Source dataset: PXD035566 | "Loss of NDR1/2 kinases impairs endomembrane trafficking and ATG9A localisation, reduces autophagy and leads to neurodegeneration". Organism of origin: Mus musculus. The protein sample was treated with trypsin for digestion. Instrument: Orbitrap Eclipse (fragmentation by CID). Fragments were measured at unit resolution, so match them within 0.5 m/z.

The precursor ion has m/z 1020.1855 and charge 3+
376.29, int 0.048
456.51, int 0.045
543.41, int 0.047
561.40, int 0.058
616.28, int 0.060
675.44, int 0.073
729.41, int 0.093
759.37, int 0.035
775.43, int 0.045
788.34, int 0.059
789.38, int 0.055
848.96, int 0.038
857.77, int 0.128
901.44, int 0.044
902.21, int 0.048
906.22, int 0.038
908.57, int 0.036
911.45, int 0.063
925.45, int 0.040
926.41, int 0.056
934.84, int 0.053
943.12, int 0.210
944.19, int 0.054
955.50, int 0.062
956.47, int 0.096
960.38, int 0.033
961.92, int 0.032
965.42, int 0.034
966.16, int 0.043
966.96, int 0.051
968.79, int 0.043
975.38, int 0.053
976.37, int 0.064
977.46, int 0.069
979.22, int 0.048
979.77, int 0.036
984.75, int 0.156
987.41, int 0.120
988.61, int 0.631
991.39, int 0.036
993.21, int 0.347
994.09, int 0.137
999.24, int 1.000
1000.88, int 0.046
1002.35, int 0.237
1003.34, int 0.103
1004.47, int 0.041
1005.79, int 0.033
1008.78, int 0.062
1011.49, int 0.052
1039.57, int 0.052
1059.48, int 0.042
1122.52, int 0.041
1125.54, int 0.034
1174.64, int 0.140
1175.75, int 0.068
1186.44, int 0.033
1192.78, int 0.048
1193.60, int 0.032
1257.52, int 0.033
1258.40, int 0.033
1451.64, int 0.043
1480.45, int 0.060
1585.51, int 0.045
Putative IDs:
- (tmt)-DSALIQMADGNQSQLAM(ox)NHLNGQK(tmt): confident, 99%
Calculated monoisotopic mass: 3057.5377 Da; Precursor error: -1.0 ppm; Intensity explained: 30%; From protein: Polypyrimidine tract-binding protein 2 (Ptbp2, Q91Z31); Species: Mus musculus; Precursor neutral mass: 3057.535 Da
Labelled peaks:
988.61 → b7
943.12 → y15++
1174.64 → b9
857.77 → y13++
729.41 → b5
675.44 → y4
1175.75 → b9 isotope
561.40 → y3
1039.57 → y7
376.29 → y1
1192.78 → b20++
543.41 → y3-H2O
901.44 → b15++
1059.48 → b8
925.45 → y6
908.57 → y6-NH3